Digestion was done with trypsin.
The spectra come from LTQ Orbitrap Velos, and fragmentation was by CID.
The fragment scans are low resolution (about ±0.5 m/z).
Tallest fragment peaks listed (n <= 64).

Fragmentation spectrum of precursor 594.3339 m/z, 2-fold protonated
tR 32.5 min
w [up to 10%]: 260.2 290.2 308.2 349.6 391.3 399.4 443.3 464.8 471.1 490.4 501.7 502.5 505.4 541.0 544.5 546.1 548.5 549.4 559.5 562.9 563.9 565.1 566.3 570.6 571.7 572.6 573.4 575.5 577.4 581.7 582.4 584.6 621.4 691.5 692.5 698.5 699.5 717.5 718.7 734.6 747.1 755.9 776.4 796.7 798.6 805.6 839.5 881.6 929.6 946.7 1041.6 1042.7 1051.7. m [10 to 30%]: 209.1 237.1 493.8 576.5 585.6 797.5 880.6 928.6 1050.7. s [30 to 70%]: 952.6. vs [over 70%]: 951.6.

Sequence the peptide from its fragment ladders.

Precursor m/z = 594.3339, charge = 2+, neutral mass = 1186.653 Da.

y fragments, read from the C-terminus, starting with one water and one proton (19.018):
y(n) 391.3: +372.3 = tentatively W + W
y(n) 490.4: +99.1 = V
y(n) 717.5: +227.1 = a mass that would fit A + R, or K/Q + V, or L/I + N
y(n) 880.6: +163.1 = Y
y(n) 951.6: +71.0 = A
y(n) 1050.7: +99.1 = V
Step from the final y ion to the whole peptide (MH+): 137.0 = H

The b-ion series, read from the N-terminus, with a start of 1.007 (one proton):
b2 237.1: +236.1 = a mass that would fit H + V
b(n) 698.5: +461.4 = unidentified residues
b(n) 797.5: +99.0 = V
b(n) 928.6: +131.1 = M
b(n) 1041.6: +113.0 = L/I
Interval from the last b ion to the full peptide (MH+ less H2O): 128.0 = K/Q

So far the sequence reads HVAY[gap 227.1]VML(K/Q), with masses in place of the unread parts. Each L may be isoleucine.

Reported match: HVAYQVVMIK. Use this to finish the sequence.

- QV: calculated 227.127, observed 227.1
Total: 1186.653 Da calculated, 1186.653 Da from the precursor.

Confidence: near certain, 99%
Assignments: a2 = 209.1; b2 = 237.1; b3-H2O = 290.2; y3 = 391.3; y4 = 490.4; p-H2O++ = 585.6; b6 = 698.5; y6 = 717.5; y6 13C = 718.7; b7 = 797.5; b7 13C = 798.6; y7 = 880.6; y7 13C = 881.6; b8 = 928.6; b8 13C = 929.6; y8 = 951.6; y8 13C = 952.6; b9 = 1041.6; b9 13C = 1042.7; y9 = 1050.7; y9 13C = 1051.7